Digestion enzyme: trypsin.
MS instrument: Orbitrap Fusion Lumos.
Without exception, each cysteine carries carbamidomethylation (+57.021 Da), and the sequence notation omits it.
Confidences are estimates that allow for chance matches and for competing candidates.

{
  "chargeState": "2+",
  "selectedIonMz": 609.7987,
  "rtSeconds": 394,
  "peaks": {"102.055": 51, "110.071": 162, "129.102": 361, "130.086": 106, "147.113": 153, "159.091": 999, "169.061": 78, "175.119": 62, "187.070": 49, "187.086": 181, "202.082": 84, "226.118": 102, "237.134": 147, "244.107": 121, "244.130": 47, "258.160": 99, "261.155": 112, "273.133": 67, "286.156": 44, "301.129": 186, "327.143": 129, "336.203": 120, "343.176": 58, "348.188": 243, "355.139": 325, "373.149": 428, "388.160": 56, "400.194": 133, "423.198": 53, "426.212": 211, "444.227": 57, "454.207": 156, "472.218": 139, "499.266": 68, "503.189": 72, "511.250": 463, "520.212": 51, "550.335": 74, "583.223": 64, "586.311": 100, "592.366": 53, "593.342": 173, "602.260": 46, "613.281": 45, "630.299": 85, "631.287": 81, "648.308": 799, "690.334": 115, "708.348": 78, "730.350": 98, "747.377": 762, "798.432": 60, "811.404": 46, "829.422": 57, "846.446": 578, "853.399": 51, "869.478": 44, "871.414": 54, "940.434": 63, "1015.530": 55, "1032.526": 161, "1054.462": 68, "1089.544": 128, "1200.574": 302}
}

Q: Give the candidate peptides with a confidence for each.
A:
  EGWVVHYSNK (99%)

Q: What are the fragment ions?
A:
147.113	y1
261.155	y2
348.188	y3
511.250	y4
648.308	y5
747.377	y6
846.446	y7
1032.526	y8
1089.544	y9
187.070	b2
373.149	b3
472.218	b4
708.348	b6
871.414	b7
129.102	y1-H2O
130.086	y1-NH3
244.130	y2-NH3
630.299	y5-H2O
631.287	y5-NH3
730.350	y6-NH3
829.422	y7-NH3
169.061	b2-H2O
355.139	b3-H2O
454.207	b4-H2O
690.334	b6-H2O
853.399	b7-H2O
940.434	b8-H2O
102.055	a1
444.227	a4
202.082	internal-SN
237.134	internal-VH
244.107	internal-GW
258.160	internal-WV-CO
273.133	internal-HY-CO
286.156	internal-WV
301.129	internal-HY
336.203	internal-VVH
343.176	internal-GWV
388.160	internal-HYS
499.266	internal-VVHY
110.071	imm. H
159.091	imm. W

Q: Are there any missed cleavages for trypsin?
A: Zero missed sites.

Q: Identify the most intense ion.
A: The peak at m/z 159.091 belongs to imm. W, i.e. the immonium ion of tryptophan.

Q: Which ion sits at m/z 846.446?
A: That's y7 at m/z 846.446, in other words the last 7 residues (VVHYSNK), charge 1+.

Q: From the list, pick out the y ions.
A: y1, y2, y3, y4, y5, y6, y7, y8 and y9.